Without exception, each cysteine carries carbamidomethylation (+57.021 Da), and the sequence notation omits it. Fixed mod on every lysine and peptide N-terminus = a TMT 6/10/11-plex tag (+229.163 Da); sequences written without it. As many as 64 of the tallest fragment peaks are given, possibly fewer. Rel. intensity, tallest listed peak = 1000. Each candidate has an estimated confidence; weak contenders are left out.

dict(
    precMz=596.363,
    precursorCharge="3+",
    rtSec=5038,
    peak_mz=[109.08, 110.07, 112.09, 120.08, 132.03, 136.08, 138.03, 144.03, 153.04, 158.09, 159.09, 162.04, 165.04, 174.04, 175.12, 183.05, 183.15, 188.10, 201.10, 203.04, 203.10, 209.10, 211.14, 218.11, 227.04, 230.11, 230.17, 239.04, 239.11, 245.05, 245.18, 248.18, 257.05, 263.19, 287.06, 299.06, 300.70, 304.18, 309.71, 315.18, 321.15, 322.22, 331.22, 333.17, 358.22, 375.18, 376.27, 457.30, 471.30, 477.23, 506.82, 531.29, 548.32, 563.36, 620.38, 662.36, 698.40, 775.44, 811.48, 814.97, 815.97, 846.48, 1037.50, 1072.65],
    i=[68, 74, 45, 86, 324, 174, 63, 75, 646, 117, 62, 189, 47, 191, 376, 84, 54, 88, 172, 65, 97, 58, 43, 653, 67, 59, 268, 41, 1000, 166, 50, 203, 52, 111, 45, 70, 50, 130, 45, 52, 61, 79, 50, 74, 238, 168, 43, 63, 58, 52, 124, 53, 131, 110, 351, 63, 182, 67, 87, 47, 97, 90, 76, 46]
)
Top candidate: TIRDIIALNPLYR
Match probability: 99%
Other possibilities: none
Modifications: only the fixed ones
Elemental formula: C79[13C]4H140N21[15N]O21
Bond coverage: 8 of 12
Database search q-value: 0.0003
Taxon: Mus musculus
Labelled peaks: 175.12 (y1) | 548.32 (y4) | 662.36 (y5) | 775.44 (y6) | 846.48 (y7) | 1072.65 (y9) | 331.22 (b1) | 300.70 (b3++) | 358.22 (b4++) | 471.30 (b6++) | 506.82 (b7++) | 563.36 (b8++) | 620.38 (b9++) | 158.09 (y1-NH3) | 321.15 (y2-NH3) | 531.29 (y4-NH3) | 698.40 (b4-NH3) | 811.48 (b5-NH3) | 112.09 (immonium R-NH3) | 136.08 (immonium Y) | 230.17 (intact tag)

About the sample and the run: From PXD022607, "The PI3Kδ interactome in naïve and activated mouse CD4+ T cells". The sample was sourced from Mus musculus. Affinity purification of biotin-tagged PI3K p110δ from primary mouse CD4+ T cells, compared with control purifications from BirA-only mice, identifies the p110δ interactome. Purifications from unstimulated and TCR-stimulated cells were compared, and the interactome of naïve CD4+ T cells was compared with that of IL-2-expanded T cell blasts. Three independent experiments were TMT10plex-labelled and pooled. Sample conditions: material: CD4+ T cell blasts; extract: streptavidin affinity purification; mixed: p110δ-AviTag vs control pull-down, unstimulated vs TCR-stimulated. Cleavage enzyme: trypsin. Note that the data were acquired on Q Exactive Plus with HCD fragmentation.